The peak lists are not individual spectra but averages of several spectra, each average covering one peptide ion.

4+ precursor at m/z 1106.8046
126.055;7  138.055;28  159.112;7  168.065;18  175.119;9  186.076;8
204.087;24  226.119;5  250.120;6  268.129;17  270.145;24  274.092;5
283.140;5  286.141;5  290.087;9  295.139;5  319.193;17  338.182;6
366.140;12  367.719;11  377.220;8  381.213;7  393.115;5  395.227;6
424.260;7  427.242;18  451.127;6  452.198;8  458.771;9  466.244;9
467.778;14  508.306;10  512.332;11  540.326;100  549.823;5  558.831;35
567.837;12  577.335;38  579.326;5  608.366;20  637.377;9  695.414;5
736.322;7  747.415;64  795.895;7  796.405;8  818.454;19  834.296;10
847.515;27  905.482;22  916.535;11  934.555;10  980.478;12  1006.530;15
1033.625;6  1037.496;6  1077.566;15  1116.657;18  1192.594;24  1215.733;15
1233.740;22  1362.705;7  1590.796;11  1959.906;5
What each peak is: y1 +R (175.119); y2 +Y (338.182); y3 +Q (466.244); y4 +L (579.326); y6 +PA (747.415); y7 +A (818.454); y8 +S (905.482); y9 +T (1006.530); y10 +A (1077.566); y11 +D (1192.594); y13 +GI (1362.705); y15 +PM (1590.796); y15^2 (795.895); y19^2 (980.478); y20^2 +N (1037.496); b3 +[iTRAQ4plex]-GPQ (427.242); b4 +L (540.326); b5 +P (637.377); b7 +PL (847.515); b8 +S (934.555); b9 +V (1033.625); b11 +TV (1233.740); b8-H2O (916.535); b10-H2O (1116.657); b11-H2O (1215.733); a4 (512.332); internal-PQ (226.119); internal-PST-H2O (268.129); internal-PGQ (283.140); internal-PST (286.141); internal-PQS[Phospho] (393.115); internal-PPLS (395.227); y15^2 iso1 (796.405)
Candidate peptides:
1. [iTRAQ4plex]-GPQLPPLSVTVPSTLPQS[Phospho]PTENPGQSPMGIDATSAPALQYR, possible, 60%
2. [iTRAQ4plex]-GPQLPPLSVTVPS[Phospho]TLPQSPTENPGQSPMGIDATSAPALQYR, unlikely, 15%
3. [iTRAQ4plex]-GPQLPPLSVTVPST[Phospho]LPQSPTENPGQSPMGIDATSAPALQYR, unlikely, 10%
4. [iTRAQ4plex]-GPQLPPLSVTVPSTLPQSPT[Phospho]ENPGQSPMGIDATSAPALQYR, unlikely, 5%
Too few site-determining ions to place the modification firmly.

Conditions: Source organism: Mus musculus. Fragmentation mode: HCD.